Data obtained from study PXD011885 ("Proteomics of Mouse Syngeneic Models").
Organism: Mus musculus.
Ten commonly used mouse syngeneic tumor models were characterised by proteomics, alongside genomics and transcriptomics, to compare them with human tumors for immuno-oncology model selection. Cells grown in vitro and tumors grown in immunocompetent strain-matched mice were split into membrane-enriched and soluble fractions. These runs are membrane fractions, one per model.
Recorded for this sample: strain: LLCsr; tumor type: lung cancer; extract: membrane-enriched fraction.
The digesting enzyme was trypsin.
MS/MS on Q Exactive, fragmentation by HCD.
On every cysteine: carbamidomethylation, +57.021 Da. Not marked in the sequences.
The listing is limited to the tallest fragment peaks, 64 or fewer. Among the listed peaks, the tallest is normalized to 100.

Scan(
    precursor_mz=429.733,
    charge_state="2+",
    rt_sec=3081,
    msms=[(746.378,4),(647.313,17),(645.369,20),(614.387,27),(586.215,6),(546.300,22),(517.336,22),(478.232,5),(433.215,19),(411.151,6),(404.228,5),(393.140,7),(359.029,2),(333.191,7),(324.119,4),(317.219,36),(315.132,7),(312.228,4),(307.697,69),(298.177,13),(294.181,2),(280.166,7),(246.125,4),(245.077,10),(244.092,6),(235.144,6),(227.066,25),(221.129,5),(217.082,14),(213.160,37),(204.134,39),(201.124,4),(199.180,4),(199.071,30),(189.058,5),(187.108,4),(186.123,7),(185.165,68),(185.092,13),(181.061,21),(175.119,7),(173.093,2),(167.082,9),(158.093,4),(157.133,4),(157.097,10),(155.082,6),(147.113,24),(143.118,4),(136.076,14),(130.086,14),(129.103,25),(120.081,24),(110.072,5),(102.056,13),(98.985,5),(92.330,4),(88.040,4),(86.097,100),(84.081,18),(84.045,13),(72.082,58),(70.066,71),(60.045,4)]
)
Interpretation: EDPSILGK
Certainty: near certain, 99%
Modifications: none | Chemical formula: C37H63N9O14 | Cleavages seen: 5 of 7 | Protein: Proliferation marker protein Ki-67 (Mki67, E9PVX6) | Order not shown by the fragments: E1-D2, S4-I5
Ions assigned: y1 = 147.11, y2 = 204.13, y3 = 317.22, y5 = 517.34, y6 = 614.39, y6++ = 307.70, b2 = 245.08, y1-H2O = 129.10, y1-NH3 = 130.09, y2-H2O = 186.12, y2-NH3 = 187.11, b2-H2O = 227.07, b3-H2O = 324.12, b4-H2O = 411.15, a1 = 102.06, a2 = 217.08, PS-CO internal = 157.10, PS-H2O internal = 167.08, PS internal = 185.09, SI internal = 201.12, PSI-H2O internal = 280.17, PSI internal = 298.18, immonium S = 60.05, immonium P = 70.07, immonium E-H2O = 84.05, immonium K-NH3 = 84.08, immonium L/I = 86.10, immonium D = 88.04